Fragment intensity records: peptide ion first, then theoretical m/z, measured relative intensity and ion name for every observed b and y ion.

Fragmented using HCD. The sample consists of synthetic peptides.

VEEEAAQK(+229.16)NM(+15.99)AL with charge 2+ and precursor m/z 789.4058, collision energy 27
229.118 82 b2
350.174 33 y3
358.161 37 b3
464.217 48 y4
487.203 51 b4
510.789 8 y7 2+
546.308 22 y8 2+
557.801 11 b8 2+
558.241 56 b5
610.829 25 y9 2+
614.822 24 b9 2+
629.278 45 b6
675.350 29 y10 2+
688.340 79 b10 2+
723.858 59 b11 2+
739.872 18 y11 2+
821.475 88 y5
949.534 90 y6
1020.571 100 y7
1091.608 60 y8
1114.594 65 b8
1220.651 13 y9
1228.637 24 b9
1349.693 13 y10

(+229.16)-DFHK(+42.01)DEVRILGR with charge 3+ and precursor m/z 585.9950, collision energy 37
175.119 46 y1
232.140 14 y2
315.166 11 b3 2+
345.197 40 b1
357.243 100 y6 2+
400.219 14 b4 2+
421.764 93 y7 2+
457.732 47 b5 2+
458.309 26 y4
492.266 36 b2
522.253 28 b6 2+
564.330 12 y9 2+
571.788 5 b7 2+
629.324 43 b3
632.860 19 y10 2+
649.838 17 b8 2+
706.380 71 b9 2+
713.478 6 y6
762.922 9 b10 2+
791.433 29 b11 2+
799.430 35 b4
914.457 37 b5
1043.500 10 b6

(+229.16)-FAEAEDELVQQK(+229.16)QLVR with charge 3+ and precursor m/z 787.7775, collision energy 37
175.119 82 y1
274.187 13 y2
377.239 55 b1
387.271 13 y3
436.798 5 y5 2+
448.276 36 b2
500.827 11 y6 2+
515.330 19 y4
564.856 24 y7 2+
577.318 67 b3
614.390 30 y8 2+
648.355 37 b4
670.932 33 y9 2+
735.454 83 y10 2+
777.398 37 b5
792.967 18 y11 2+
857.488 10 y12 2+
872.588 15 y5
892.425 98 b6
893.007 32 y13 2+
924.001 14 b12 2+
957.528 17 y14 2+
988.030 24 b13 2+
993.047 46 y15 2+
1000.646 21 y6
1021.468 100 b7
1044.573 16 b14 2+
1094.107 45 b15 2+
1128.705 43 y7
1134.552 48 b8
1227.773 24 y8
1233.620 21 b9
1340.858 7 y9
1361.679 7 b10
1469.900 5 y10
1489.737 4 b11
1584.927 7 y11
1713.970 6 y12
1785.007 5 y13

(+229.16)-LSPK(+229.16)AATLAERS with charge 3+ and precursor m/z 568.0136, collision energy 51
106.050 4 y1
262.151 52 y2
343.254 100 b1
391.194 7 y3
430.286 94 b2
442.802 49 b4 2+
462.231 19 y4
478.321 53 b5 2+
513.839 56 b6 2+
564.363 39 b7 2+
575.315 17 y5
636.877 12 y10 2+
656.424 8 b9 2+
747.400 22 y7
818.437 30 y8

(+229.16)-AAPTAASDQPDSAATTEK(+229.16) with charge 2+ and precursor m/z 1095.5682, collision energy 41
301.207 100 b1
372.244 100 b2
376.276 54 y1
469.297 5 b3
505.318 19 y2
570.345 24 b4
606.366 21 y3
641.382 31 b5
707.414 25 y4
712.419 21 b6
778.451 25 y5
849.488 15 y6
914.478 46 b8
936.520 43 y7
1042.537 29 b9
1148.600 33 y9
1391.685 6 y11

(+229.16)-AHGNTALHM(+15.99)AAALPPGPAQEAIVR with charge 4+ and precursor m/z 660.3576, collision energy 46
175.119 49 y1
219.637 5 b2 2+
248.147 5 b3 2+
274.187 12 y2
301.207 17 b1
305.169 11 b4 2+
344.524 11 b8 3+
355.693 29 b5 2+
387.271 8 y3
391.211 46 b6 2+
393.536 18 b9 3+
417.215 11 b10 3+
438.266 14 b2
442.253 12 y8 2+
447.753 25 b7 2+
458.309 35 y4
495.288 8 b3
516.283 100 b8 2+
519.291 15 y10 2+
567.817 11 y11 2+
587.351 22 y5
589.801 54 b9 2+
609.331 9 b4
625.319 45 b10 2+
660.838 26 b11 2+
696.356 9 b12 2+
710.378 17 b5
715.410 25 y6
781.415 46 b6
786.447 22 y7
883.500 17 y8
894.500 75 b7
940.521 23 y9
1031.558 3 b8
1037.574 37 y10
1134.627 3 y11

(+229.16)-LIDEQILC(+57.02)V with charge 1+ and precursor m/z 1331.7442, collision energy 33
278.117 3 y2
343.254 29 b1
456.338 23 b2
571.365 58 b3
700.408 33 b4
828.466 100 b5
941.551 67 b6
1054.635 37 b7
1214.665 13 b8

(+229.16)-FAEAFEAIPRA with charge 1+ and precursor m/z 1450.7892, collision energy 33
343.209 20 y3
377.239 7 b1
448.276 6 b2
456.293 9 y4
527.330 40 y5
577.318 17 b3
648.355 21 b4
656.373 3 y6
795.424 20 b5
803.441 6 y7
874.478 38 y8
924.466 49 b6
995.504 100 b7
1003.521 2 y9
1074.558 2 y10
1108.588 80 b8
1361.741 9 b10

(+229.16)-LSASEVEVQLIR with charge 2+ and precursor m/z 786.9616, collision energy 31
175.119 50 y1
288.203 4 y2
343.254 60 b1
401.287 4 y3
430.286 27 b2
501.323 21 b3
529.346 8 y4
588.355 15 b4
628.414 40 y5
717.398 33 b5
757.457 12 y6
816.466 25 b6
856.525 27 y7
945.509 73 b7
985.568 8 y8
1044.578 33 b8
1072.600 25 y9
1143.637 27 y10
1172.636 25 b9
1230.669 100 y11
1285.720 23 b10
1398.804 23 b11

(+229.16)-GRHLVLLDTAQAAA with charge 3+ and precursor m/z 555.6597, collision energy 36
161.092 32 y2
232.129 2 y3
347.222 2 b4 2+
396.756 11 b5 2+
443.293 2 b2
453.298 26 b6 2+
509.840 26 b7 2+
567.353 100 b8 2+
617.877 51 b9 2+
693.436 1 b4
717.425 38 b11 2+
752.943 8 b12 2+
792.504 2 b5
905.588 1 b6
1133.699 2 b8
1234.747 1 b9

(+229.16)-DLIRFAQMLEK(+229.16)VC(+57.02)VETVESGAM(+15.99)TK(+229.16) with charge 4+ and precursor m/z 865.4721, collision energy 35
312.683 11 y3 2+
345.197 21 b1
348.202 4 y4 2+
364.237 16 b4 2+
376.276 82 y1
376.712 2 y5 2+
420.228 7 y6 2+
437.771 2 b5 2+
458.281 7 b2
473.290 4 b6 2+
477.323 86 y2
484.750 4 y7 2+
537.319 11 b7 2+
571.365 5 b3
602.023 11 b11 3+
602.839 9 b8 2+
624.359 25 y3
635.046 12 b12 3+
659.381 5 b9 2+
695.396 9 y4
721.413 25 b14 3+
723.902 12 b10 2+
727.466 2 b4
752.417 21 y5
764.427 100 b15 3+
798.109 93 b16 3+
831.132 54 b17 3+
839.449 27 y6
874.146 93 b18 3+
902.531 12 b11 2+
922.164 27 b20 3+
945.843 25 b21 3+
952.066 9 b12 2+
968.492 18 y7
994.855 4 b22 3+
1032.081 7 b13 2+
1067.560 9 y8
1073.630 4 b7
1081.615 14 b14 2+
1146.136 14 b15 2+
1168.608 5 y9
1196.660 12 b16 2+
1246.194 7 b17 2+
1297.651 2 y10
1310.716 11 b18 2+
1354.232 4 b19 2+
1382.743 4 b20 2+
1418.261 2 b21 2+
1446.798 4 b10
1542.303 2 b23 2+

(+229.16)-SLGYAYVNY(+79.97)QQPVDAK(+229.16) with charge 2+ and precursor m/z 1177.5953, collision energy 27
317.202 14 b1
376.276 30 y1
430.286 19 b2
447.313 100 y2
487.308 11 b3
562.340 23 y3
650.371 17 b4
661.408 1 y4
721.408 27 b5
758.461 55 y5
884.472 22 b6
886.520 8 y6
983.540 21 b7
1014.578 6 y7
1097.583 7 b8
1257.608 4 y8
1371.651 12 y9
1468.671 5 b10
1470.719 6 y10
1596.730 13 b11
1633.782 5 y11
1704.820 3 y12
1792.851 2 b13
1867.883 1 y13
1907.878 7 b14